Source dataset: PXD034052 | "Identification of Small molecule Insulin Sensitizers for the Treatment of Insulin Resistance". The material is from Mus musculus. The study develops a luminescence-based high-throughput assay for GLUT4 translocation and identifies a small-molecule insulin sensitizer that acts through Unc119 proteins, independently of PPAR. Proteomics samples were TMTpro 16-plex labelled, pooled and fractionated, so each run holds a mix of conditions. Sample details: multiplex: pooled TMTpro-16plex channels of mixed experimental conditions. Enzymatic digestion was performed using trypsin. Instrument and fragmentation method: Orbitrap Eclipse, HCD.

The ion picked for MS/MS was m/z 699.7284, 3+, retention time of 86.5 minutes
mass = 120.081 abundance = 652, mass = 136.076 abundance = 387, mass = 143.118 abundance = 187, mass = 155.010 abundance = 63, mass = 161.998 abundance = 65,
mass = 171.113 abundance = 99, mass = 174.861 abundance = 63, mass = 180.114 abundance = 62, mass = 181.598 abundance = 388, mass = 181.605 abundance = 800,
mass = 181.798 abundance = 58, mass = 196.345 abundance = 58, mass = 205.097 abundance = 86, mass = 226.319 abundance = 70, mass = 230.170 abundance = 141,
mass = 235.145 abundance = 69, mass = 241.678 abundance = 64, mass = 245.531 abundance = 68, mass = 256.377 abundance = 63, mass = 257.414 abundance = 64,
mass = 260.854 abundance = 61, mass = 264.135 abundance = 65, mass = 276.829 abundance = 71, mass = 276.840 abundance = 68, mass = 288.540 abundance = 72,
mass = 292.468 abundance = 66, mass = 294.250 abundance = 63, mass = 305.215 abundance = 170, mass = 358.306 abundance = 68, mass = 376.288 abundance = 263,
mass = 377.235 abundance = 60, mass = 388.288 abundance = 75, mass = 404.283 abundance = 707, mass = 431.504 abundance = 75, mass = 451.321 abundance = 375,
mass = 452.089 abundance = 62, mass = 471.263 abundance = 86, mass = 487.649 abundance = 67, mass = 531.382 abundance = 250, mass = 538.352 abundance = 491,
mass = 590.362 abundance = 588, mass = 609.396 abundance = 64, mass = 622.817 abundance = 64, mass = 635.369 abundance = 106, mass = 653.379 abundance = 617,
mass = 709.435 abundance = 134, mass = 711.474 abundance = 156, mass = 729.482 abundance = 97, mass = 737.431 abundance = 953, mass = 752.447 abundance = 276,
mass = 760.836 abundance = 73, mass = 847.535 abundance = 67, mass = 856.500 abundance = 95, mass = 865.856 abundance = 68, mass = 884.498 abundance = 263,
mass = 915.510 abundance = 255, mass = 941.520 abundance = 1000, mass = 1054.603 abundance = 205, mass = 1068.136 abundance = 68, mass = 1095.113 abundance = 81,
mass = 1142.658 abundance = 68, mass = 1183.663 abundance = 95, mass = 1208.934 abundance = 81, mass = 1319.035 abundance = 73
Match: [TMTpro]-VWFFGLQYVDSK[TMTpro]
Conf.: very high, 99%
Competing matches: none
Molecular formula: C90[13C]14H151N17[15N]4O24; Theoretical neutral mass: 2096.1592 Da; Species: Mus musculus; Peptide ends: one end was not made by the enzyme
Ion assignments:
m/z 120.081: F immonium
m/z 136.076: Y immonium
m/z 143.118: int(GL-CO)
m/z 171.113: int(GL)
m/z 205.097: int(FG)
m/z 305.215: tag ion
m/z 376.288: a1
m/z 404.283: b1
m/z 451.321: y1
m/z 538.352: y2
m/z 590.362: b2
m/z 635.369: y3-H2O
m/z 653.379: y3
m/z 709.435: a3
m/z 737.431: b3
m/z 752.447: y4
m/z 856.500: a4
m/z 884.498: b4
m/z 915.510: y5
m/z 941.520: b5
m/z 1054.603: b6